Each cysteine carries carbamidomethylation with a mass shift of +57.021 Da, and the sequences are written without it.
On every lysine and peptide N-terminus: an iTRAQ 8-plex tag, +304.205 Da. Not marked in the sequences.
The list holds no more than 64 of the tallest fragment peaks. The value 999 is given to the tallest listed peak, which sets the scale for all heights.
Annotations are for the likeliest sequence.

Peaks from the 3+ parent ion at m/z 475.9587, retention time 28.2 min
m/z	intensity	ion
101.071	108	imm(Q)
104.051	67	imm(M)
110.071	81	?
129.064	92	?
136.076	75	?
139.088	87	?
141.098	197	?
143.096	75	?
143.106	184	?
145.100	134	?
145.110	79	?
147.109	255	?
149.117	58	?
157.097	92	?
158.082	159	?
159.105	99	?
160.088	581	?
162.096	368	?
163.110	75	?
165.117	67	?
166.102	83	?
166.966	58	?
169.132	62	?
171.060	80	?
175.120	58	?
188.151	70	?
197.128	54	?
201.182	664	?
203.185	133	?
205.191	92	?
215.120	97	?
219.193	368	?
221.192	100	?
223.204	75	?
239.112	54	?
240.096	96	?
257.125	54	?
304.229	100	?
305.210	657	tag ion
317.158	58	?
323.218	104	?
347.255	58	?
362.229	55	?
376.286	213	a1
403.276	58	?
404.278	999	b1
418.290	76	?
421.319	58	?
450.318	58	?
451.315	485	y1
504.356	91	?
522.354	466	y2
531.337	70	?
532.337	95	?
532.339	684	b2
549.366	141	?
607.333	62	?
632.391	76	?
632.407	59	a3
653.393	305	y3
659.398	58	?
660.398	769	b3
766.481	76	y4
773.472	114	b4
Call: VQQLMAK (confidence 99%)
Elemental formula: C49[13C]14H112N16[15N]2O16S
Theoretical neutral mass: 1424.8635 Da
Precursor mass error: -6.4 ppm
Explained intensity: 45%
Backbone bonds with an ion: 6 of 6
Organism: Mus musculus
Precursor neutral mass: 1424.854 Da
Residues the ladder does not order: none

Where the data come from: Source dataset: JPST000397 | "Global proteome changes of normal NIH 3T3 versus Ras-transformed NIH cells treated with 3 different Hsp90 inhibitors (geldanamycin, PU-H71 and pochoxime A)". Organism: Mus musculus. The sample: material: cultured fibroblast cells; time: 24 h treatment; medium: DMEM with 10% fetal bovine serum; mixed in run: normal NIH-3T3 and Ras-transformed NIH-3T3 cells treated with vehicle (DMSO), geldanamycin, PU-H71 or pochoxime A. Proteins were proteolysed with trypsin. Spectra from TripleTOF 5600.